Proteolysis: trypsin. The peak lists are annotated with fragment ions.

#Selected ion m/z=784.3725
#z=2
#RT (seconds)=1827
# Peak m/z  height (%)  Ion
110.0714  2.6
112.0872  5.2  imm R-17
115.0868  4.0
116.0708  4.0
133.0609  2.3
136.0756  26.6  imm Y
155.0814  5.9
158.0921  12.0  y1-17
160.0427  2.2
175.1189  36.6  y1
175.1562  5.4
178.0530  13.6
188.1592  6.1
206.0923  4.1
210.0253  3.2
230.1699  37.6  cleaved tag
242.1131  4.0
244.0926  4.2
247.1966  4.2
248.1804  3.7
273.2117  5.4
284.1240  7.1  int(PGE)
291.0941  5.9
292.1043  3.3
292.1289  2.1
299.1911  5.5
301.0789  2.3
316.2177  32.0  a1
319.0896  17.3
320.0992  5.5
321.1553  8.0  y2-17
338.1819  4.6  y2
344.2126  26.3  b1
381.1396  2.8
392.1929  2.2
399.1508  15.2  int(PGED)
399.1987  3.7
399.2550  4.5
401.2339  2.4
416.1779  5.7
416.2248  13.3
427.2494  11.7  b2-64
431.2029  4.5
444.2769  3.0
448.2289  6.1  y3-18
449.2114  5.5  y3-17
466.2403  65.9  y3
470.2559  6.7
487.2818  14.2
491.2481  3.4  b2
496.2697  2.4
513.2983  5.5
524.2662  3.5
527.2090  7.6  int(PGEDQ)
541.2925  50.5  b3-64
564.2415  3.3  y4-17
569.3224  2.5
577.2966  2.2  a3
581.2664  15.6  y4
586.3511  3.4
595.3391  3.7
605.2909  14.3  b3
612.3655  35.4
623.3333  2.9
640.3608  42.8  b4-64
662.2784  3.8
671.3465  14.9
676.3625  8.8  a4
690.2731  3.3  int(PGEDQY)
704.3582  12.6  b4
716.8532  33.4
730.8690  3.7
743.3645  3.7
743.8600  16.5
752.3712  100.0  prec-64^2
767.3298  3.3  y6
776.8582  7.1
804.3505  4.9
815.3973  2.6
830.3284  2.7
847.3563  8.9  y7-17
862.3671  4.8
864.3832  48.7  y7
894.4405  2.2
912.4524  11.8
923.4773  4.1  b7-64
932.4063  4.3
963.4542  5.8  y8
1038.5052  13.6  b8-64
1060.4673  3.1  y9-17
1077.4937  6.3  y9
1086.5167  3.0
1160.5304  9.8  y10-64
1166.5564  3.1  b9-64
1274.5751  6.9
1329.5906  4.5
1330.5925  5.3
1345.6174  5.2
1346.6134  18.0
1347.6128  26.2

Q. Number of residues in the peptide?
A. 11 residues long.

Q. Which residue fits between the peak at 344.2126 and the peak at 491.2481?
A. The difference is 147.0355, which corresponds to methionine (M) with oxidation, residue mass 147.0354.

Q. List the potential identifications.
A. [TMT6plex]-NM[Oxidation]NVPGEDQYR
How sure: secure

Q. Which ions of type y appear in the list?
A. y1, y2, y3, y4, y6, y7, y8 and y9.